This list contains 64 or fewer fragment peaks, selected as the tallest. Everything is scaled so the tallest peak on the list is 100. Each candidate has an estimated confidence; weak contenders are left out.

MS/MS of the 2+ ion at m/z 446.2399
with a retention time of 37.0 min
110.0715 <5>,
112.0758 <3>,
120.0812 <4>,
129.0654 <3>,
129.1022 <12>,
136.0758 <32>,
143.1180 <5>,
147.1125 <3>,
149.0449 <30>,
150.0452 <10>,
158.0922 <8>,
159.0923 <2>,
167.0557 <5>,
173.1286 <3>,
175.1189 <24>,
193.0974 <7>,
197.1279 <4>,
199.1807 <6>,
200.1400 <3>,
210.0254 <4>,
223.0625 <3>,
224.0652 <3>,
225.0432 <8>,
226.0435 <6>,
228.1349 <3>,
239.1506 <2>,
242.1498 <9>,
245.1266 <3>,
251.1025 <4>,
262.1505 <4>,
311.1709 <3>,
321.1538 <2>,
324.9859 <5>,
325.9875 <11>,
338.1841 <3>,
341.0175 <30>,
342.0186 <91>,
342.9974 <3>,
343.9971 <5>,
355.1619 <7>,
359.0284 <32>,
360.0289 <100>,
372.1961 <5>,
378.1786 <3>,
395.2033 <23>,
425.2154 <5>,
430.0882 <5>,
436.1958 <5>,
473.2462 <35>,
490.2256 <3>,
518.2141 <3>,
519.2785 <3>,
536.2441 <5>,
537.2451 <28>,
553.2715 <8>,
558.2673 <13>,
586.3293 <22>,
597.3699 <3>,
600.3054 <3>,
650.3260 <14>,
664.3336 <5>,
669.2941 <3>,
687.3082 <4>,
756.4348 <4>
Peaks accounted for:
| m/z | ion |
|---|---|
| 175.1189 | y1 |
| 436.1958 | y3 |
| 537.2451 | y4 |
| 650.3260 | y5 |
| 129.0654 | b2 |
| 242.1498 | b3 |
| 158.0922 | y1-NH3 |
| 372.1961 | y3-CH4SO |
| 473.2462 | y4-CH4SO |
| 586.3293 | y5-CH4SO |
| 756.4348 | y7-CH4SO |
Sequence: AGLITNM(ox)R (prob. 90%)
PTMs: oxidation on M7; Calculated monoisotopic mass: 890.4644 Da; Mass error: +1.0 ppm; Backbone bonds with an ion: 5 of 7; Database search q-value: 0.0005; Source protein: Conserved protein (Rv0760c, I6WZD7); Location: 118-125; Taxon: Mycobacterium tuberculosis; Order taken from the database: A1-G2, N6-M7

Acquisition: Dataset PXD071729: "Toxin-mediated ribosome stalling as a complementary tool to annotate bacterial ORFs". The sample is from Mycobacterium tuberculosis H37Rv. Proteins were cut into peptides with trypsin. Instrument: Orbitrap Eclipse.